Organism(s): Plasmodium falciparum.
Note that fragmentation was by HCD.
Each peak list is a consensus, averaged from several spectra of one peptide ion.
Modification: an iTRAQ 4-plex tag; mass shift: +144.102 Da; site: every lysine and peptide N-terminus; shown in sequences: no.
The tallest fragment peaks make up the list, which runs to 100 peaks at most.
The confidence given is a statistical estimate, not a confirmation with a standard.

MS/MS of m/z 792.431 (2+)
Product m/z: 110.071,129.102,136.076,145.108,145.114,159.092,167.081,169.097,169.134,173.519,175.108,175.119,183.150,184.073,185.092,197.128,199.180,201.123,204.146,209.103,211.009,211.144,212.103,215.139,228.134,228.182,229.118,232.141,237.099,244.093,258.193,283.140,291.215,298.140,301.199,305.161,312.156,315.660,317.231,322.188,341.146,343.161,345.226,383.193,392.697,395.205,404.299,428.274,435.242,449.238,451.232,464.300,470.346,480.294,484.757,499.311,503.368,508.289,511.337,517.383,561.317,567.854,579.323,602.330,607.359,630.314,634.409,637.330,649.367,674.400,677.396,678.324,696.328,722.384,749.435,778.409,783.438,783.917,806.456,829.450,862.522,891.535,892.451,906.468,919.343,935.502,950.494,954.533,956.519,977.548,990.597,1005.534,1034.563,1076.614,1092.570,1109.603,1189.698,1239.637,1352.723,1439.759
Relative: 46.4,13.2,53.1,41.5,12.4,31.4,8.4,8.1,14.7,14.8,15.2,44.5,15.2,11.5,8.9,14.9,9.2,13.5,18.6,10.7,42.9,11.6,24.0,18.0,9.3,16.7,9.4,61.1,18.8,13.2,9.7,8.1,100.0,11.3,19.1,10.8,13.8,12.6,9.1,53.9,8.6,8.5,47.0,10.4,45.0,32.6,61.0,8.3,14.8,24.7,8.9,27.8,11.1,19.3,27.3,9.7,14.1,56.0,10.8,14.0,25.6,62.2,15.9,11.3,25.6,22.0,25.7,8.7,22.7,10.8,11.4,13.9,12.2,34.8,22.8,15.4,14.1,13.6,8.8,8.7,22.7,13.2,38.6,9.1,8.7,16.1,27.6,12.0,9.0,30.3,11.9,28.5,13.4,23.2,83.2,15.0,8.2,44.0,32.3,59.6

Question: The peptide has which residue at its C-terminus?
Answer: That is arginine (R).

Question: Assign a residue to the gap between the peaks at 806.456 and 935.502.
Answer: Measured gap 129.046 versus residue mass 129.043: a match to glutamate (E).

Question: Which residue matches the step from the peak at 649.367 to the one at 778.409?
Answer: The difference is 129.042, which corresponds to glutamate (E), residue mass 129.043.

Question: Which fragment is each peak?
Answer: 175.12 y1; 322.19 y2; 451.23 y3; 649.37 y5; 778.41 y6; 892.45 y7; 1005.53 y8; 1092.57 y9; 1239.64 y10; 1352.72 y11; 232.14 b1; 345.23 b2; 579.32 b4; 806.46 b6; 935.50 b7; 1034.56 b8; 305.16 y2-NH3; 561.32 b4-H2O; 674.40 b5-H2O; 204.15 a1; 317.23 a2; 464.30 a3; 783.92 parent-NH3++; 343.16 int. NEV; 145.11 tag ion

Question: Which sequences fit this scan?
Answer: SLFSLNEVVEFR
Match confidence: firm

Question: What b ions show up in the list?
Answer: b1, b2, b4, b6, b7 and b8.

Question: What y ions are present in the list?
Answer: y1, y2, y3, y5, y6, y7, y8, y9, y10 and y11.